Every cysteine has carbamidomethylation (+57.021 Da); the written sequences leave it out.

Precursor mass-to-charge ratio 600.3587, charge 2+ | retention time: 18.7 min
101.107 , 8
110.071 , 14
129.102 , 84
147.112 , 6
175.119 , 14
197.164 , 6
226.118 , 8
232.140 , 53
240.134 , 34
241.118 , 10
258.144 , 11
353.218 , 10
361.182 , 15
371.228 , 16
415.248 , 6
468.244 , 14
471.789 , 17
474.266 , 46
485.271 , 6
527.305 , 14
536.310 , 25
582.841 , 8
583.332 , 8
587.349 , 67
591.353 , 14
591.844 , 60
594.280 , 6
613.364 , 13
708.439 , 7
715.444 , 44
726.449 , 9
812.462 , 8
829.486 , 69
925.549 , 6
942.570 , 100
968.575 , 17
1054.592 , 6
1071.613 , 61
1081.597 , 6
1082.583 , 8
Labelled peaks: 101.107 a1+, 175.119 y1+, 232.140 y2+, 240.134 b2-H2O+, 241.118 b2-NH3+, 258.144 b2+, 353.218 b3-H2O+, 361.182 y3+, 371.228 b3+, 415.248 y7++, 468.244 b4-NH3+, 471.789 y8++, 474.266 y4+, 485.271 b4+, 527.305 y9-H2O++, 536.310 y9++, 587.349 y5+, 591.353 p-H2O++, 591.844 p-NH3++, 613.364 b5+, 708.439 b6-H2O+, 715.444 y6+, 726.449 b6+, 812.462 y7-NH3+, 829.486 y7+, 925.549 y8-NH3+, 942.570 y8+, 968.575 b8+, 1054.592 y9-NH3+, 1071.613 y9+
Best match: KELNKILEGR (prob. 99%)
Monoisotopic mass: 1198.7034 Da; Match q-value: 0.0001; Protein match: Dihydrolipoyllysine-residue acetyltransferase component of pyruvate dehydrogenase complex, mitochondrial (DLAT, P10515); Residues the ladder does not order: none

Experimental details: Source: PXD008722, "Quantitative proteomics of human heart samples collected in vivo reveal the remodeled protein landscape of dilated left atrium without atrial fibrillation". The sample was obtained from Homo sapiens. Sample details: material: right atrium biopsy; clinical group: mitral valve regurgitation; fraction: 3. The proteins had been digested by trypsin. Acquisition details: instrument Q Exactive, fragmentation HCD.